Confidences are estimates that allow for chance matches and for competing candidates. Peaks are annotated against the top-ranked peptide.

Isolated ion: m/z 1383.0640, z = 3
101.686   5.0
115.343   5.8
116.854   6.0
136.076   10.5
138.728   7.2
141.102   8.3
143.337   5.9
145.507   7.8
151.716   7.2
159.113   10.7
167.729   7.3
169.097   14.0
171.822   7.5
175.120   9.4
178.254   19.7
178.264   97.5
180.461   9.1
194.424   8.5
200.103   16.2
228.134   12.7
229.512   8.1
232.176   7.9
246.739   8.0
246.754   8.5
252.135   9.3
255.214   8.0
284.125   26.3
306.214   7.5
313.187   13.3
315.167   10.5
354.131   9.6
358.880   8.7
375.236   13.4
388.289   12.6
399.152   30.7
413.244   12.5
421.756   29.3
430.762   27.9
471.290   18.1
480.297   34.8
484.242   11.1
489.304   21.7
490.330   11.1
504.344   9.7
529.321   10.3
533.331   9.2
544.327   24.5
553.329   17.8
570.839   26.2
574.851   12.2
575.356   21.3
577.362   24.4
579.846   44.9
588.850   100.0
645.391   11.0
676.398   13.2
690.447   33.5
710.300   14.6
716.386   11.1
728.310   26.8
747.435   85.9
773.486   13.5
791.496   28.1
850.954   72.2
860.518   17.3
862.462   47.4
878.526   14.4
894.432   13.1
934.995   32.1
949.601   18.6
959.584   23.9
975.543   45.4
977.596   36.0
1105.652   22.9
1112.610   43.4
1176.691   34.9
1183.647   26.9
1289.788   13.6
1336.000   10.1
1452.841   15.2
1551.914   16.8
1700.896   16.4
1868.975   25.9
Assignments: 588.850 [b9^2+], 747.435 [y7], 850.954 [y16^2+], 862.462 [y8], 975.543 [y9], 579.846 [b9-H2O^2+], 1112.610 [y10], 977.596 [b7], 1176.691 [b9], 480.297 [b7-H2O^2+], 690.447 [b4], 934.995 [y18^2+], 399.152 [int(PADD)], 791.496 [b5], 430.762 [b6-H2O^2+], 1183.647 [y11], 284.125 [int(PAD)], 1868.975 [y18], 544.327 [b8-H2O^2+], 577.362 [b3], 959.584 [b7-H2O], 1105.652 [b8], 489.304 [b7^2+], 575.356 [y5], 949.601 [a7], 553.329 [b8^2+], 1551.914 [b12], 1700.896 [y16], 200.103 [int(QA)], 1452.841 [b11], 878.526 [b6], 169.097 [int(PA)], 1289.788 [b10], 773.486 [b5-H2O], 375.236 [y3], 313.187 [int(QAI)], 676.398 [y6], 228.134 [int(VQ)], 490.330 [b2], 716.386 [y13^2+], 645.391 [b10^2+], 315.167 [int(SVQ)], 136.076 [immonium Y], 175.120 [y1], 141.102 [int(PA-CO)]
Sequence: K(tmtpro)GSITSVQAIYVPADDLTDPAPATTFAHLDATTVLSR
Probability correct: 0.99
Close rivals: none found
Modifications: a TMTpro tag on K1; Elemental formula: C178[13C]7H297N45[15N]2O60; Precursor mass error: -2.6 ppm; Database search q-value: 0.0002; Source protein: ATP synthase F(1) complex catalytic subunit beta, mitochondrial (Atp5f1b, P56480); Organism: Mus musculus; Neutral mass: 4146.170 Da; Order not shown by the fragments: K1-G2, P13-D19, P20-A21, P22-T24, T25-F26, T33-V34, L35-S36

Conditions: The biological source of the sample is Mus musculus. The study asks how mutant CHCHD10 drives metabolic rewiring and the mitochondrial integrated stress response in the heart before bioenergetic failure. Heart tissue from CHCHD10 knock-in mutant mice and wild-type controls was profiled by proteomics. Experimental condition: material: heart. The proteins were cleaved with trypsin. MS2 spectra: HCD, acquired on Orbitrap Fusion Lumos.